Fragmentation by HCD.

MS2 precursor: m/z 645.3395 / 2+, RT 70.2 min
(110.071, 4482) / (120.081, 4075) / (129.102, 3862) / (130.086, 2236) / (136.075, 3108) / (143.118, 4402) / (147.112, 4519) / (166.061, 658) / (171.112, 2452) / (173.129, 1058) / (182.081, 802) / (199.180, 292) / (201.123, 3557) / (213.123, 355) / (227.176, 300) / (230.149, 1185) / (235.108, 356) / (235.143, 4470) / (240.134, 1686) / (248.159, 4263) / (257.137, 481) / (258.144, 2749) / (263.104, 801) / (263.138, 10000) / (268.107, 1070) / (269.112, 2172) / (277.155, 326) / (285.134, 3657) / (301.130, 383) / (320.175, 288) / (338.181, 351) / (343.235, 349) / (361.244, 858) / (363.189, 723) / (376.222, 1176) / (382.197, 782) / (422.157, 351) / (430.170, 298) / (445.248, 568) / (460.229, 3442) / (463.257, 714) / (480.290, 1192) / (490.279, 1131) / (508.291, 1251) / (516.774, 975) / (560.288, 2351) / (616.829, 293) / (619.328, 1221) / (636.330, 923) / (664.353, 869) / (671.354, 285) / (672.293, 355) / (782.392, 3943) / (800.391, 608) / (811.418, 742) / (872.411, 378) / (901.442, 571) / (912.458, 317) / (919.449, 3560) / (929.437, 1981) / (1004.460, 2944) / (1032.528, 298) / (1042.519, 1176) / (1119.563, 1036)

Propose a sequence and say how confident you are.
GLSLHYEEITK (confidence 99%)

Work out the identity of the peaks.
m/z 147.112: y1 +K
m/z 248.159: y2 +T
m/z 361.244: y3 +I
m/z 619.328: y5 +EE
m/z 782.392: y6 +Y
m/z 919.449: y7 +H
m/z 460.229: y7^2
m/z 1032.528: y8 +L
m/z 516.774: y8^2
m/z 1119.563: y9 +S
m/z 560.288: y9^2
m/z 616.829: y10^2 +L
m/z 171.112: b2 +GL
m/z 258.144: b3 +S
m/z 508.291: b5 +LH
m/z 671.354: b6 +Y
m/z 800.391: b7 +E
m/z 929.437: b8 +E
m/z 1042.519: b9 +I
m/z 129.102: y1-18
m/z 130.086: y1-17
m/z 343.235: y3-18
m/z 901.442: y7-18
m/z 240.134: b3-18
m/z 143.118: a2
m/z 230.149: a3
m/z 480.290: a5
m/z 636.330: p-18^2
m/z 173.129: int LS-28
m/z 201.123: int LS
m/z 301.130: int HY
m/z 338.181: int SLH
m/z 422.157: int YEE
m/z 430.170: int HYE
m/z 110.071: Imm-H
m/z 136.075: Imm-Y

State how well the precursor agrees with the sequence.
Theoretical m/z 645.3404; mass error -1.4 ppm.

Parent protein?
Structural maintenance of chromosomes flexible hinge domain-containing protein 1 (SMCHD1, A6NHR9), residues 869 to 879.

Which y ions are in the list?
y1, y2, y3, y5, y6, y7, y8, y9 and y10.